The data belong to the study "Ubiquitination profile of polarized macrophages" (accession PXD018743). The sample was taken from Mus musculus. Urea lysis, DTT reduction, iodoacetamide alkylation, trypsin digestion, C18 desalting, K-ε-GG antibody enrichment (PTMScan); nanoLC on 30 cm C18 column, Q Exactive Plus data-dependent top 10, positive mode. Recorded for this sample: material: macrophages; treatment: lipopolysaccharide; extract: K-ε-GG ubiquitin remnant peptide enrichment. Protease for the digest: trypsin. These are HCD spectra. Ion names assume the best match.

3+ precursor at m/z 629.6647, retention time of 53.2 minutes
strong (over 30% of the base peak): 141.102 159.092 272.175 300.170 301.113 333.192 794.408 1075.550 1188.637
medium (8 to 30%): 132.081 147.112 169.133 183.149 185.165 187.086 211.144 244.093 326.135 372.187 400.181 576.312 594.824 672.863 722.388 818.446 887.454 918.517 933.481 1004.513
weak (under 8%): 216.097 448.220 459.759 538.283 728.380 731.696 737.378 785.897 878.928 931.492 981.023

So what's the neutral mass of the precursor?
The expression (m/z − 1.00728) × 3 evaluates to 1885.972 Da.

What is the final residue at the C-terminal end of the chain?
K (lysine).

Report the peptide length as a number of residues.
A total of 15 residues.

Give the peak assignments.
147.11 → y1 +K
333.19 → y2 +W
448.22 → y3 +D
576.31 → y4 +K
818.45 → y5 +K[+114.0429]
933.48 → y6 +D
1004.51 → y7 +A
1075.55 → y8 +A
538.28 → y8++
1188.64 → y9 +L
594.82 → y9++
672.86 → y11++ +GV
737.38 → y12++ +E
794.41 → y13++ +N
887.45 → y14++ +W
300.17 → b2 +LW
216.10 → y3-NH3++
728.38 → y12-H2O++
785.90 → y13-NH3++
878.93 → y14-NH3++
272.18 → a2
244.09 → internal NE
301.11 → internal NEG
400.18 → internal NEGV
159.09 → imm(W)

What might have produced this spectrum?
1. LWNEGVLAADK[+114.0429]KDWK: high
2. LWNEGVLAADKK[+114.0429]DWK: very low
Same sequence; the site is what is uncertain.

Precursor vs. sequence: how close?
Theoretical m/z 629.6635; mass error +1.9 ppm.

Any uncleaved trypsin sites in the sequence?
It contains 1, located after K12.

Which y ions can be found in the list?
y1, y2, y3, y4, y5, y6, y7, y8, y9, y11, y12, y13 and y14.